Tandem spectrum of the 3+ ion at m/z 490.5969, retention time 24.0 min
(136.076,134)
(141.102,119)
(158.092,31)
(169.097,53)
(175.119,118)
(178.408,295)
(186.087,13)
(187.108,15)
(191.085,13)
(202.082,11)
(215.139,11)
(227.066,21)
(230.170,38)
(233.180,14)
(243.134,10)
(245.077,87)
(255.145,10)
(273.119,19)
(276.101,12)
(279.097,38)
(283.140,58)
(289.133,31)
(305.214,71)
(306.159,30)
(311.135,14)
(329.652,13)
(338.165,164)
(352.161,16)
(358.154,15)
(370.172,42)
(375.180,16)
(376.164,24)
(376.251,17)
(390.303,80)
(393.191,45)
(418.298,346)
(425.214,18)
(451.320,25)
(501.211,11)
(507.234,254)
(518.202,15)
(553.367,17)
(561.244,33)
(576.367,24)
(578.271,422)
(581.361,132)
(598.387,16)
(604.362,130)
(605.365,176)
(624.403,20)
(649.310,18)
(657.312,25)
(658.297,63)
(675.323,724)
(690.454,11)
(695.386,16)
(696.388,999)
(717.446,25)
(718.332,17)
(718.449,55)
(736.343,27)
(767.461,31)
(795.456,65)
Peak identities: 175.12 y1+ +R; 306.16 y2+ +M; 393.19 y3+ +S; 507.23 y4+ +N; 578.27 y5+ +A; 675.32 y6+ +P; 338.17 y6++; 418.30 b1+ +(tmtpro)-L; 581.36 b2+ +Y; 696.39 b3+ +D; 795.46 b4+ +V; 158.09 y1-NH3+; 289.13 y2-NH3+; 375.18 y3-H2O+; 376.16 y3-NH3+; 561.24 y5-NH3+; 657.31 y6-H2O+; 658.30 y6-NH3+; 329.65 y6-NH3++; 390.30 a1+; 553.37 a2+; 767.46 a4+; 141.10 internal PA-CO; 169.10 internal PA; 186.09 internal AN; 202.08 internal NS; 273.12 internal ANS; 279.10 internal YD; 283.14 internal PAN; 370.17 internal PANS; 501.21 internal PANSM; 136.08 Y immonium; 305.21 tag ion
Candidate sequences: {"(tmtpro)-LYDVPANSMR": "very strong"}
Mods: a TMTpro tag on the N-terminus | Monoisotopic mass: 1468.7669 Da | Mass error: +1.3 ppm | Explained intensity: 78% | Bonds covered: 9 of 9 | Taxon: Homo sapiens | Observed mass: 1468.769 Da

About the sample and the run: The specimen is from Homo sapiens. Peptides were produced with trypsin as the protease. Tandem mass spectra were obtained on Orbitrap Fusion Lumos by means of HCD fragmentation.